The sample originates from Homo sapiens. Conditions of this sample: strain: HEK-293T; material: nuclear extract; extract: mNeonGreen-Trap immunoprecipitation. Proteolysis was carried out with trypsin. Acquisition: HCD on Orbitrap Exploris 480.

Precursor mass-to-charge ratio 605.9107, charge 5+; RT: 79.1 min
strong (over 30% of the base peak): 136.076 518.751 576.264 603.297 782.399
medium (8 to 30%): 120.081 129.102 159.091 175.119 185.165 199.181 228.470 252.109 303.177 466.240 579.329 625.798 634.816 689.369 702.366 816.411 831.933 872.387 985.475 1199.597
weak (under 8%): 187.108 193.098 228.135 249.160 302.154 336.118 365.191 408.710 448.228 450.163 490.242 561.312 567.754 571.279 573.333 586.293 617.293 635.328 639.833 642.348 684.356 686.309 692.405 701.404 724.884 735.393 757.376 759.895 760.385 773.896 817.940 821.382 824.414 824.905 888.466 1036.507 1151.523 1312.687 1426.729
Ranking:
1. HNITLLWDREVADVLVDGYNVHYGAR: high, 99%
PTMs: none | Chemical formula: C136H205N39O40 | Monoisotopic mass: 3024.5206 Da | Precursor mass error: -1.2 ppm | Cleavages seen: 19 of 25 | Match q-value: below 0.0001 | Organism: Homo sapiens
Matched peaks: 136.076 imm Y | 159.091 imm W | 175.119 y1 | 228.135 int. NI | 252.109 b2 | 302.154 y5^2+ | 303.177 y3 | 336.118 int. DGY | 365.191 b3 | 408.710 y7^2+ | 448.228 b4-H2O | 450.163 int. DGYN | 466.240 b4 | 490.242 y8^2+ | 518.751 y9^2+ | 561.312 b5-H2O | 567.754 y10-NH3^2+ | 576.264 y10^2+ | 579.329 b5 | 603.297 y5 | 617.293 y11-NH3^2+ | 625.798 y11^2+ | 639.833 b10^2+ | 689.369 b11^2+ | 692.405 b6 | 702.366 y6 | 724.884 b12^2+ | 782.399 b13^2+ | 816.411 y7 | 824.905 y15^2+ | 831.933 b14^2+ | 888.466 b15^2+ | 1036.507 y9 | 1151.523 y10